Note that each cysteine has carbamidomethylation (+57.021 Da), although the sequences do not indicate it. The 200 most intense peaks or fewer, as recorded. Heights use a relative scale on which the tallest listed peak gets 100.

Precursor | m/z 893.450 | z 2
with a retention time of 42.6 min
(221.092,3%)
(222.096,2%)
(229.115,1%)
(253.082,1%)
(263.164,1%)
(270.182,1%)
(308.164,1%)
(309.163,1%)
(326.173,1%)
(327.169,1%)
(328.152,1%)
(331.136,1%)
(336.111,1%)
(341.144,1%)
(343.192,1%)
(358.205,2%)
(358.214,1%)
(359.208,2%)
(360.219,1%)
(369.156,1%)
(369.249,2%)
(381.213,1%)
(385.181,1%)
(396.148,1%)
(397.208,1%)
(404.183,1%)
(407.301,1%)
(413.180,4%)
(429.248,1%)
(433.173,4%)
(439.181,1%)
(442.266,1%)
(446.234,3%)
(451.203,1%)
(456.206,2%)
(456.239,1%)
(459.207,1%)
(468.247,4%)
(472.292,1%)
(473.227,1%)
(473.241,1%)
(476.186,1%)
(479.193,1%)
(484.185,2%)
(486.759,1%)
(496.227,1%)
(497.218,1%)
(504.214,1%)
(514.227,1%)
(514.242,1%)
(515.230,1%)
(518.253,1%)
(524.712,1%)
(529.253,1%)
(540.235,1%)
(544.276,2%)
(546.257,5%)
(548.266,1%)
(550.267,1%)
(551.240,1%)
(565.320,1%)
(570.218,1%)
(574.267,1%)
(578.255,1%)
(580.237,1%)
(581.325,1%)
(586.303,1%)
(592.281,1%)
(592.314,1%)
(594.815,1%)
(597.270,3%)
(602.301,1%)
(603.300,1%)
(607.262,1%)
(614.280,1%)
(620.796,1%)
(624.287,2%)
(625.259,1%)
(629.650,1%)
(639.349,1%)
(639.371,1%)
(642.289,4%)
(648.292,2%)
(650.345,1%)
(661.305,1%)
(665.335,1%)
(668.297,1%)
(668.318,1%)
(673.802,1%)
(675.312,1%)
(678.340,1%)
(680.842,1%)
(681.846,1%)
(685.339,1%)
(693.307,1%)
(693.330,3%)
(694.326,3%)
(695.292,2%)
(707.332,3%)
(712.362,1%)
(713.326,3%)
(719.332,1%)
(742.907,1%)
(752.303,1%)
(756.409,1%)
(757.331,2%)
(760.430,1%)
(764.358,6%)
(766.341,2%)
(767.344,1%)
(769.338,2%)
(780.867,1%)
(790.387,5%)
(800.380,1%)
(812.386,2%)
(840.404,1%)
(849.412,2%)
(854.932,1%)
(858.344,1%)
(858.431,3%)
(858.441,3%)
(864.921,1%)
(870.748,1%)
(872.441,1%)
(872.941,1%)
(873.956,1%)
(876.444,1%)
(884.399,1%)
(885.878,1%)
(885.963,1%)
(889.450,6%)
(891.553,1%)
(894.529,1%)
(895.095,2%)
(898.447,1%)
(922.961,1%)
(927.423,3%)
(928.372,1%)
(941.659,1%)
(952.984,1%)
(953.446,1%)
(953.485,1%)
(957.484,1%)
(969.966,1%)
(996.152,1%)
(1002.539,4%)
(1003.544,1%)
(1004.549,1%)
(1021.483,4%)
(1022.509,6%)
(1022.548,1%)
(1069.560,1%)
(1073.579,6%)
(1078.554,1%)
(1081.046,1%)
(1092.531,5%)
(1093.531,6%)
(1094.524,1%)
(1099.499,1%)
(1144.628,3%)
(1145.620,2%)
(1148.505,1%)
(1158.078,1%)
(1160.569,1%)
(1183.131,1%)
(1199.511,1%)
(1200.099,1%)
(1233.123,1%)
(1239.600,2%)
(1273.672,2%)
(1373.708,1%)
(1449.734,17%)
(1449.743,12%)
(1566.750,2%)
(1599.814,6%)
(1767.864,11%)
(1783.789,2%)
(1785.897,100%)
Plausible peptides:
1. WPETQAAIVNMVEAAR (confident, 99%)
Elemental formula: C78H124N22O24S
Theoretical neutral mass: 1784.8880 Da
Share of listed intensity explained: 41%
Backbone bonds with an ion: 9 of 15
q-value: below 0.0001
From protein: 5-methyltetrahydropteroyltriglutamate--homocysteine methyltransferase (metE, Q9AAW1)
Residues: 757-772
Taxon: Caulobacter vibrioides
Order taken from the database: P2-E3, N10-V12, E13-R16
Marked peaks:
precursor 1785.897
y8 889.450
y10 1073.579
y15 1599.814
b10-NH3 1093.531
y7 790.387
b10-H2O 1092.531
b3 413.180
b5 642.289
y9 1002.539
y11 1144.628
b6 713.326
y4 446.234
b5-H2O 624.287
b7-H2O 766.341
y8-NH3 872.441
y13 1373.708
b7-H2O iso1 767.344
b5-NH3 625.259
y9 iso2 1004.549
y9 iso1 1003.544
a3 385.181
b4-H2O 496.227
b4 514.227

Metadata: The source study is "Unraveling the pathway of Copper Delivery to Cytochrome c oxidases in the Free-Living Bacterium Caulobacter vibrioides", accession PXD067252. The sample was taken from Caulobacter vibrioides NA1000. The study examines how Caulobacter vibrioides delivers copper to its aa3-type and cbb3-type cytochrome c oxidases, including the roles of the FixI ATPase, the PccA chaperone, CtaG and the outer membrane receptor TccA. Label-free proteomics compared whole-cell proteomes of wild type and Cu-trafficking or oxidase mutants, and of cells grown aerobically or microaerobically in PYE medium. The digesting enzyme was trypsin. Spectra from timsTOF Pro.